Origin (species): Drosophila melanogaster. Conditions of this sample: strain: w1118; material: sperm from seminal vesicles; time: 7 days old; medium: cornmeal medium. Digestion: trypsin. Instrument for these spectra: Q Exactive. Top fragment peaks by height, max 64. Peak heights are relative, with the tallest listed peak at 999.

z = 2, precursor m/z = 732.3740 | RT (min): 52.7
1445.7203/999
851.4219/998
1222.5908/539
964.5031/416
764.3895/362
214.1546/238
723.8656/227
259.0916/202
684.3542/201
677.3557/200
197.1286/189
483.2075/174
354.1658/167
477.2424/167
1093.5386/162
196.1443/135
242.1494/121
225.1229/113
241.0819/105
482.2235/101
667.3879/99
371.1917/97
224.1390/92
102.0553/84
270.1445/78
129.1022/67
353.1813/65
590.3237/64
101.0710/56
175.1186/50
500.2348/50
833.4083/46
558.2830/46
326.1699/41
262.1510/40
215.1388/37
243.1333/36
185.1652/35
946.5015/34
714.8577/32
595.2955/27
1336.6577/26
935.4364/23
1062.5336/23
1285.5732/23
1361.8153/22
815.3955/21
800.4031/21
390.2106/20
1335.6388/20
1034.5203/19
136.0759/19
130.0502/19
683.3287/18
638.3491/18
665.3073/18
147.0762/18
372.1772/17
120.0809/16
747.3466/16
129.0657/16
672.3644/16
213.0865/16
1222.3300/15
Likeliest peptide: QLEELSSSLSQSR - almost certain
PTMs: none; Theoretical neutral mass: 1462.7264 Da; Mass error: +4.8 ppm; Backbone bonds with an ion: 11 of 12; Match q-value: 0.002; Source protein: Accessory gland protein Acp36DE (Acp36DE, Q9V3R1); Location: 353-365; Specificity: one end was not made by the enzyme; Stretches of unproven order: Q1-L2
Explained peaks: 175.12 -> y1 | 262.15 -> y2 | 390.21 -> y3 | 477.24 -> y4 | 590.32 -> y5 | 677.36 -> y6 | 764.39 -> y7 | 851.42 -> y8 | 964.50 -> y9 | 1093.54 -> y10 | 1222.59 -> y11 | 242.15 -> b2 | 371.19 -> b3 | 500.23 -> b4 | 833.41 -> y8-18 | 946.50 -> y9-18 | 224.14 -> b2-18 | 225.12 -> b2-17 | 353.18 -> b3-18 | 354.17 -> b3-17 | 482.22 -> b4-18 | 483.21 -> b4-17 | 683.33 -> b6-17 | 101.07 -> a1 | 214.15 -> a2 | 215.14 -> int. LE-28 | 241.08 -> int. EE-18 | 243.13 -> int. LE | 259.09 -> int. EE | 372.18 -> int. LEE | 102.06 -> immonium E